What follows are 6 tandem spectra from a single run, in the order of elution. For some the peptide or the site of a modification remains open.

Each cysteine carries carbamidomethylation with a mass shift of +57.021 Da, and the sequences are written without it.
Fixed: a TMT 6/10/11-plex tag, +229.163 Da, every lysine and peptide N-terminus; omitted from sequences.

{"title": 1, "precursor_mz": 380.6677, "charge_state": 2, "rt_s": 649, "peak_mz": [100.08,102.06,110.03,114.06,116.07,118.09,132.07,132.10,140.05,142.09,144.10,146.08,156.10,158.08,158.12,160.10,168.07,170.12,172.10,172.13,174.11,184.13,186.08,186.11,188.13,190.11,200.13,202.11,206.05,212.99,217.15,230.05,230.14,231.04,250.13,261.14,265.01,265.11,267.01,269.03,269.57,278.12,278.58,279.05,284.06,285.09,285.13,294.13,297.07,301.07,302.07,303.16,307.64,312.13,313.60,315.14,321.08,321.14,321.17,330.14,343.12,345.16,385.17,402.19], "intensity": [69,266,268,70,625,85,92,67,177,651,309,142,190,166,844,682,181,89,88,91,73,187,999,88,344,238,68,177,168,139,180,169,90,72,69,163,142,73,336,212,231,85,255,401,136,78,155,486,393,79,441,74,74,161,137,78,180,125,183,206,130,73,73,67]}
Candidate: not identified

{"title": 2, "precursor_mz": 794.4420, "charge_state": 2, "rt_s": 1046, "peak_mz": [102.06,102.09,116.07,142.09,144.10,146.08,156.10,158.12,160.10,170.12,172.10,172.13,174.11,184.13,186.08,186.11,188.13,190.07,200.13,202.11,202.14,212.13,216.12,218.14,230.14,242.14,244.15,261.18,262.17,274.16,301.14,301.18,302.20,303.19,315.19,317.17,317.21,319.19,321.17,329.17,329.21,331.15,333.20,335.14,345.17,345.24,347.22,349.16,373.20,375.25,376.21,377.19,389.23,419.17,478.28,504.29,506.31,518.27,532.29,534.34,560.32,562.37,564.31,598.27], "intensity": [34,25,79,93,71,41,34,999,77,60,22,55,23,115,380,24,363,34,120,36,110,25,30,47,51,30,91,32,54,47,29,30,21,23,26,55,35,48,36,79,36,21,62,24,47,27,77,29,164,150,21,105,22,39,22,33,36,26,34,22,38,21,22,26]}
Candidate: not identified

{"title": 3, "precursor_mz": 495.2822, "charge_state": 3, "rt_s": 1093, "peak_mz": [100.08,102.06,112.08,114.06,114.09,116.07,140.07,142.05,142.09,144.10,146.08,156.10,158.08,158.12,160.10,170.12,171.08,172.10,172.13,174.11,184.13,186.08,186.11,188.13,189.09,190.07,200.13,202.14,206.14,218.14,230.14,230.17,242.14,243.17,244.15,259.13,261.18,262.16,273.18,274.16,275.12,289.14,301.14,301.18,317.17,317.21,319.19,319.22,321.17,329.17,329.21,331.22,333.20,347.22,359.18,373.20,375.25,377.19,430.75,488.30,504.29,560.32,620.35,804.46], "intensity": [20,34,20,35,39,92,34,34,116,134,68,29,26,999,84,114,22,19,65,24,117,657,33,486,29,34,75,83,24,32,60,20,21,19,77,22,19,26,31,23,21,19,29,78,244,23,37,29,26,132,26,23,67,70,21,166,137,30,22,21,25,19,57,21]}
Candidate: unidentified

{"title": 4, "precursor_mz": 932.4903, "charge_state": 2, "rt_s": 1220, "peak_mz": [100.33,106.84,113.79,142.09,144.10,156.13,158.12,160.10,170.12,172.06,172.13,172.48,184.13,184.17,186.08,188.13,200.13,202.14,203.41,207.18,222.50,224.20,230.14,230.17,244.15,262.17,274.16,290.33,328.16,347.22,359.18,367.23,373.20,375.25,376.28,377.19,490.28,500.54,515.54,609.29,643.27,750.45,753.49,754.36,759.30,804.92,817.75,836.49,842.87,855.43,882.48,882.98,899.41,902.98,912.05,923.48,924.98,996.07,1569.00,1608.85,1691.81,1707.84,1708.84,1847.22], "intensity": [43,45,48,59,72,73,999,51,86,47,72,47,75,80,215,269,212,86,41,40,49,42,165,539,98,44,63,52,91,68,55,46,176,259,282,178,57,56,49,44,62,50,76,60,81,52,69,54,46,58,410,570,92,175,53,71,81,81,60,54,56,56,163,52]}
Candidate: unknown

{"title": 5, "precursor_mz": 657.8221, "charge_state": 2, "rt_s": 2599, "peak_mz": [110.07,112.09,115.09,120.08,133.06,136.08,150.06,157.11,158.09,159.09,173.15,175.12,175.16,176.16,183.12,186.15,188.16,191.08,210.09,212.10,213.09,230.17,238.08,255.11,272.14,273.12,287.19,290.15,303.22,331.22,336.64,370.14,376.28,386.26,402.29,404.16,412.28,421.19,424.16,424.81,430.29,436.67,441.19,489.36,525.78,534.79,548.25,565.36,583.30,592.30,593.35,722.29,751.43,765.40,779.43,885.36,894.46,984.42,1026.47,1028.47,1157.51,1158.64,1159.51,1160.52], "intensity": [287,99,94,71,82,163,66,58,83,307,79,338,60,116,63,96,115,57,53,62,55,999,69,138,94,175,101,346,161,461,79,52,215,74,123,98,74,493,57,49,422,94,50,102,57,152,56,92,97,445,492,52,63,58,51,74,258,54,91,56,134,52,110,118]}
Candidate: TVYWDRDM
Match confidence: 99%
PTMs: only the fixed ones; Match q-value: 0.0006; Protein's organism: Mus musculus
Peak identities: y1 at 150.06, y3 at 421.19, y5 at 722.29, y6 at 885.36, y7 at 984.42, b1 at 331.22, b2 at 430.29, b3 at 593.35, b4 at 779.43, b5 at 894.46, b6++ at 525.78, b7++ at 583.30, y3-NH3 at 404.16, b2-H2O at 412.28, a1 at 303.22, a2 at 402.29, a3 at 565.36, a4 at 751.43, imm(R-NH3) at 112.09, imm(Y) at 136.08, imm(W) at 159.09, tag ion at 230.17

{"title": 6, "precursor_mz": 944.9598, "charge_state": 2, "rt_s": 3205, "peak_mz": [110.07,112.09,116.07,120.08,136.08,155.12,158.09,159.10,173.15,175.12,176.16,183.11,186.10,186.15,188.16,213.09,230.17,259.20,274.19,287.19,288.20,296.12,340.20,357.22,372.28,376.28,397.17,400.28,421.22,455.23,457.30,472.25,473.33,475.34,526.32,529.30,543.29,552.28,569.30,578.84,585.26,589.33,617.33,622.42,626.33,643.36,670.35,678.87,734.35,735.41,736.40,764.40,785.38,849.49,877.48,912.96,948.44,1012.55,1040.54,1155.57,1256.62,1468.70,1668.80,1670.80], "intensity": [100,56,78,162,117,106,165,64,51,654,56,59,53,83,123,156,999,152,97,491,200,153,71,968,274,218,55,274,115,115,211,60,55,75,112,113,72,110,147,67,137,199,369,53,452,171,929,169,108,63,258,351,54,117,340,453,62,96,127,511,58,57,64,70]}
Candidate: GLGCFLYDTPDM(ox)VR
Match confidence: 99%
PTMs: oxidation on M12; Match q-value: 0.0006; Protein's organism: Mus musculus
Peak identities: y1 at 175.12, y2 at 274.19, y3 at 421.22, y6 at 734.35, b1 at 287.19, b2 at 400.28, b3 at 457.30, b4 at 617.33, b5 at 764.40, b6 at 877.48, b7 at 1040.54, b8 at 1155.57, b9 at 1256.62, b11 at 1468.70, y1-NH3 at 158.09, y3-CH4SO at 357.22, y4-CH4SO at 472.25, y5-CH4SO at 569.30, y6-CH4SO at 670.35, y7-CH4SO at 785.38, y8-CH4SO at 948.44, a1 at 259.20, a2 at 372.28, a4 at 589.33, a5 at 736.40, a6 at 849.49, a7 at 1012.55, p-CH4SO++ at 912.96, imm(R-NH3) at 112.09, imm(F) at 120.08, imm(Y) at 136.08, tag ion at 230.17

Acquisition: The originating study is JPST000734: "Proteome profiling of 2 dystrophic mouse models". The sample originates from Mus musculus. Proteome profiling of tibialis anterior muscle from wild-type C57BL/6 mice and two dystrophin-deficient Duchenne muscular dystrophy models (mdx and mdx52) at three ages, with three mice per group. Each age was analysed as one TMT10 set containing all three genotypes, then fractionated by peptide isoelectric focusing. Cleavage enzyme: trypsin. Fragment spectra were generated by HCD and measured on Q Exactive.